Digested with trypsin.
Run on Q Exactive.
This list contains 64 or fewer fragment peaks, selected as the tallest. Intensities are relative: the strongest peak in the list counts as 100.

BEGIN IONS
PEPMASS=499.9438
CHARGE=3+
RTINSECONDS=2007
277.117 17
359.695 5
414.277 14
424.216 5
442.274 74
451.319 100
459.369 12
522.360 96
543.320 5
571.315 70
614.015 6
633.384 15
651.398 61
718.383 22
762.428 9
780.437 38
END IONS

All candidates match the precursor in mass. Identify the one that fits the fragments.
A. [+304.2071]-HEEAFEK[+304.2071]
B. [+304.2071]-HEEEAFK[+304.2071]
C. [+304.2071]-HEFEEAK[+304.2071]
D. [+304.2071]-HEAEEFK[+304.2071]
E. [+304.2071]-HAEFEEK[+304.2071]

C: [+304.2071]-HEFEEAK[+304.2071]. Matched fragment ions of the b and y series: 3 for A, 3 for B, 9 for C, 3 for D and 2 for E.

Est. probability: 99%
Annotation: internal EF (277.117), b3^2+ (359.695), a1 (414.277), b4^2+ (424.216), b1 (442.274), y1 (451.319), y2 (522.360), a2 (543.320), b2 (571.315), y3-H2O (633.384), y3 (651.398), b3 (718.383), y4-H2O (762.428), y4 (780.437)